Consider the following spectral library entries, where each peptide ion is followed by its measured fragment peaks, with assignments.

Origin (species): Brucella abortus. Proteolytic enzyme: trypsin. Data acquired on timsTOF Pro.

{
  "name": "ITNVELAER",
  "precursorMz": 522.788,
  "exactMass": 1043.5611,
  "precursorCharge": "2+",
  "peak_list": [[216.142,12],[241.094,10],[252.132,9],[268.167,8],[287.136,7,"y2-NH3"],[311.176,13,"b3-H2O"],[325.152,5],[329.185,6,"b3"],[341.266,7],[344.182,8],[355.201,9],[372.801,7],[375.199,6,"y3"],[401.267,6],[405.226,10],[409.192,7],[417.712,7],[428.224,7],[431.241,6],[445.197,5],[445.789,11],[448.729,6],[449.222,10],[456.179,8],[488.288,10,"y4"],[492.763,11],[495.223,5],[504.278,7],[513.742,6],[515.758,5],[520.274,7],[546.291,6],[559.359,5],[575.811,6],[592.236,5],[599.320,7,"y5-H2O"],[617.262,8],[617.326,100,"y5"],[656.339,7],[714.335,6],[714.432,5],[716.387,49,"y6"],[743.374,5],[744.433,5],[747.378,7],[762.418,6],[771.395,9],[788.434,5],[800.382,5],[816.447,7],[830.437,73,"y7"],[841.389,10],[843.421,5],[847.431,5],[860.416,9],[884.384,15],[906.453,5],[909.483,5],[914.456,6,"y8-NH3"],[915.462,10],[924.439,8],[931.485,63,"y8"],[941.460,24],[948.479,6]]
}
ID confidence: very high

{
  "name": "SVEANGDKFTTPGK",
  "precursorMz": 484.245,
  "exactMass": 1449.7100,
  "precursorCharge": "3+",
  "peak_list": [[204.133,53,"y2"],[221.127,26],[224.692,40],[233.999,26],[246.089,23],[267.582,34],[301.188,72,"y3"],[324.170,27],[360.127,53],[366.181,31],[402.236,42,"y4"],[403.230,38],[406.135,39],[410.199,37],[418.227,42],[419.688,40],[453.710,24],[459.262,22],[468.210,26],[469.249,31],[470.725,40],[474.723,44,"b9²⁺"],[478.262,31],[482.263,33],[487.337,27],[505.293,27],[517.262,32],[517.291,35],[518.307,28],[532.773,32,"y10²⁺"],[554.329,33],[559.284,35,"y11-H2O²⁺"],[560.284,70],[568.293,53,"y11²⁺"],[589.303,21],[592.798,39],[612.268,32],[617.302,34],[623.795,46,"y12-H2O²⁺"],[650.357,44,"y6"],[654.288,29],[682.357,42,"y13²⁺"],[696.331,31],[710.366,30],[738.336,33],[747.348,31],[747.370,57],[764.349,59],[772.390,34],[779.460,23],[781.380,34],[782.374,98],[782.397,47],[791.376,27],[817.388,30],[818.354,28],[821.332,24],[844.382,27],[863.391,30],[906.458,23],[946.414,47],[1027.469,32],[1135.553,34,"y11"],[1265.625,100]]
}
ID confidence: very high

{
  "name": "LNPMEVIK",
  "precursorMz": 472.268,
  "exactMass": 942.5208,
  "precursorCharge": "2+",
  "peak_list": [[228.134,6,"b2"],[260.196,3,"y2"],[265.960,3],[267.136,5],[300.658,4],[301.102,2],[324.230,4],[341.122,4],[358.146,33,"int. PME"],[358.159,2],[358.707,8,"y6²⁺"],[359.267,7,"y3"],[359.283,5],[360.139,1],[360.158,9,"int. MEV"],[371.936,3],[379.697,5],[395.191,3],[398.697,11],[400.919,3],[429.211,13],[438.135,6],[440.249,4],[455.152,4],[456.230,2,"b4"],[457.212,29,"int. PMEV"],[459.202,8],[459.228,5],[464.258,4],[470.292,4,"y4-H2O"],[483.144,3],[483.224,3],[488.309,3,"y4"],[489.316,5],[542.301,4],[543.267,3],[550.232,4],[570.292,3],[571.245,2],[571.294,4],[583.325,3],[588.311,3],[589.303,1],[619.349,21,"y5"],[628.323,3],[639.319,2],[653.336,1],[656.343,2],[716.400,100,"y6"],[717.387,5],[830.437,18,"y7"],[841.401,4],[841.463,3]]
}
ID confidence: very high